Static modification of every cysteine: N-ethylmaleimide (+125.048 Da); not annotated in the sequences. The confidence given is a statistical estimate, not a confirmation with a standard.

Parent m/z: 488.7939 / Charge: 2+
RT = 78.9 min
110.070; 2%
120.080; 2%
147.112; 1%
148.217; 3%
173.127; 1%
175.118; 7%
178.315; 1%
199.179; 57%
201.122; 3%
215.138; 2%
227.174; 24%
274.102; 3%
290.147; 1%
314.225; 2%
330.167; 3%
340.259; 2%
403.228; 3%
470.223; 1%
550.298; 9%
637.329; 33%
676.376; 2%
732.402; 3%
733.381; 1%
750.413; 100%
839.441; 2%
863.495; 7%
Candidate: LLLSFLDR
Confidence: 50%
Alternative assignments: LILSFLDR - 50%
The I/L forms fit the peaks equally well.
Neutral mass: 975.573 Da
Assignments, taking the likeliest candidate: Imm-F at 120.080, internal-LS-CO at 173.127, y1 at 175.118, a2 at 199.179, internal-LS at 201.122, b2 at 227.174, y2 at 290.147, b3 at 340.259, y3 at 403.228, y4 at 550.298, y5 at 637.329, y6-H2O at 732.402, y6-NH3 at 733.381, y6 at 750.413, y7 at 863.495

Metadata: Species listed for the study: Yarrowia lipolytica and Rhodotorula toruloides. Experimental condition: strain: IFO0880; material: cells; method: label-free data-dependent acquisition, Orbitrap Fusion Lumos. Digestion of the proteins employed trypsin. For these spectra the fragmentation method was HCD.